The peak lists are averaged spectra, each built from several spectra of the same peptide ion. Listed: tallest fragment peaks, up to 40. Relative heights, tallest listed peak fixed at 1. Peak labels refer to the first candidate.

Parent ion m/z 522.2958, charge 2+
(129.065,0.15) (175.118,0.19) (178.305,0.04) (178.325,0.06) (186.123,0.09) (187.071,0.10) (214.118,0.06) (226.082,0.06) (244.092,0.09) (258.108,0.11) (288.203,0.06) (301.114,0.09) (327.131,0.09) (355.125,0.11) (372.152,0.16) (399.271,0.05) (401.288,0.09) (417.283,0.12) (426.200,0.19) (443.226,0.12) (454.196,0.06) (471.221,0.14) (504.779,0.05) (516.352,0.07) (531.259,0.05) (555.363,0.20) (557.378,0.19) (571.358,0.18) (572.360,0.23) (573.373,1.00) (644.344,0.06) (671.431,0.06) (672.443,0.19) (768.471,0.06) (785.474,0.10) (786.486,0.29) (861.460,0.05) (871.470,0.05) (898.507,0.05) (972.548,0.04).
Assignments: y_1 at 175.118, y_2 at 288.203, y_3 at 417.283, y_4 at 516.352, y_5 at 573.373, y_6 at 672.443, y_7 at 786.486, y_9 at 972.548, b_2 at 129.065, b_3 at 258.108, b_4 at 372.152, b_5 at 471.221, y_3-H2O at 399.271, y_8-NH3 at 898.507, b_4-NH3 at 355.125, b_5-NH3 at 454.196, a_5 at 443.226, int. NV-CO at 186.123, int. GE at 187.071, int. NV at 214.118, int. EN-H2O at 226.082, int. EN at 244.092, int. GEN at 301.114
Ranking:
1. AGENVGVL(ox)LR: firm
PTMs: oxidation on L8
Chemical formula: C44H78N14O15
Calculated monoisotopic mass: 1042.5771 Da
Share of listed intensity explained: 66%
Bonds covered: 9 of 9

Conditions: Origin (species): Escherichia coli. Fragmentation used: HCD.